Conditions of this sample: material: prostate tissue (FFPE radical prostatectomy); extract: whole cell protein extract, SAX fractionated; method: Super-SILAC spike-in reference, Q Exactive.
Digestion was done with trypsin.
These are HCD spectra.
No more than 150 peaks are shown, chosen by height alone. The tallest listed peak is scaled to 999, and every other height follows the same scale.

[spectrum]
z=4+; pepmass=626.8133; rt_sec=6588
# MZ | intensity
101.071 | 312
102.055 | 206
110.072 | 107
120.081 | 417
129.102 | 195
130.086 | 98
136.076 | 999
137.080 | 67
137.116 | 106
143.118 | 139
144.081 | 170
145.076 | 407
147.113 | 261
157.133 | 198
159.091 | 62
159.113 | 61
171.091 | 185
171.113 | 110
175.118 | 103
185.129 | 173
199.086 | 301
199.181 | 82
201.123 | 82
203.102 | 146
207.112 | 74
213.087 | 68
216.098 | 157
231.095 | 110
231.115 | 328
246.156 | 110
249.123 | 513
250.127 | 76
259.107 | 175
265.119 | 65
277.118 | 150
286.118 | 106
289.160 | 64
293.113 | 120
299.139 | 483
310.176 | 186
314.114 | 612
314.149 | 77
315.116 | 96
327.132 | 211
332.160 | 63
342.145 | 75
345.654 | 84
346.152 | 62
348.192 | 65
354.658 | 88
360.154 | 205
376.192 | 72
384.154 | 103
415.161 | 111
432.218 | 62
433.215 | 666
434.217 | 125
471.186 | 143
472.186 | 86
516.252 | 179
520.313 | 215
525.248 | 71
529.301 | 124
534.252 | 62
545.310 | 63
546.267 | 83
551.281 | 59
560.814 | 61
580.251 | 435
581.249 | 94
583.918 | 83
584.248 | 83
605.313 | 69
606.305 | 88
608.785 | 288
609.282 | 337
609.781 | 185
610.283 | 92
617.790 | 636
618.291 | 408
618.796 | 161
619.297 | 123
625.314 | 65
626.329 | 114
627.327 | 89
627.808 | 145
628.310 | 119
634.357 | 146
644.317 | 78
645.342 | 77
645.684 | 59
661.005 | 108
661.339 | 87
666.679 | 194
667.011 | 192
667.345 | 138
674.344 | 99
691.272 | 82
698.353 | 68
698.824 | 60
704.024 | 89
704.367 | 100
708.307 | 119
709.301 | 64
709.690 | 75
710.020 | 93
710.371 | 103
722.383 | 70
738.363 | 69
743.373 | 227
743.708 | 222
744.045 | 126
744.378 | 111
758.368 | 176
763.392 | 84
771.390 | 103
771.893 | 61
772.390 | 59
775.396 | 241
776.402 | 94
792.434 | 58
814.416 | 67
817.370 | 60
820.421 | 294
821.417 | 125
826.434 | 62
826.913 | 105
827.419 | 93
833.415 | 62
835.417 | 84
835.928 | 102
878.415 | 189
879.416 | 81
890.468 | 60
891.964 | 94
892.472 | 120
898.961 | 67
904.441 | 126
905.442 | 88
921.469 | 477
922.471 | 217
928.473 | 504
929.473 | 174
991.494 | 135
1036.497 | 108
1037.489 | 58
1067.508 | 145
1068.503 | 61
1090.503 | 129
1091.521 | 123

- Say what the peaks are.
  101.071 imm(Q), 102.055 a1, 110.072 imm(H), 120.081 imm(F), 175.118 y1, 249.123 a2, 250.127 a2+i, 259.107 b2-H2O, 277.118 b2, 289.160 y2, 345.654 y6-H2O²⁺, 346.152 y6-H2O²⁺+i, 354.658 y6²⁺, 360.154 b3-H2O, 376.192 y3, 433.215 y4, 434.217 y4+i, 516.252 y5-CH4SO, 580.251 y5, 581.249 y5+i, 605.313 y11-H2O²⁺, 666.679 y18³⁺, 667.011 y18³⁺+i, 667.345 y18³⁺+2i, 691.272 y6-NH3, 698.353 y13-NH3²⁺, 698.824 b12-H2O²⁺, 708.307 y6, 709.690 y19³⁺, 710.020 y19³⁺+i, 743.373 y20³⁺, 743.708 y20³⁺+i, 744.045 y20³⁺+2i, 744.378 y20³⁺+3i, 771.390 y14²⁺, 771.893 y14²⁺+i, 772.390 y14²⁺+2i, 814.416 y8-CH4SO, 817.370 b7-H2O, 826.913 y15-NH3²⁺, 827.419 y15-NH3²⁺+i, 833.415 b15-H2O²⁺, 835.417 y15²⁺, 878.415 y8, 879.416 y8+i, 891.964 y16²⁺, 892.472 y16²⁺+i, 898.961 b16²⁺, 991.494 y9, 1036.497 b18²⁺

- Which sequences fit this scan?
  EFTESQLQEGKHVIGLQM[+15.9949]GSNR (secure, 99%)

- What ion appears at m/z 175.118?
  m/z: 175.118 | Ion: y1 | Description: the last residue (R), charge 1+

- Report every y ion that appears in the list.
  y1, y2, y3, y4, y5, y6, y8, y9, y14, y15, y16, y18, y19 and y20.

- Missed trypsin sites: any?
  Count: 1. Location: after K11.

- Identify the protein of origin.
  Transgelin (TAGLN, Q01995), residues 162 to 183.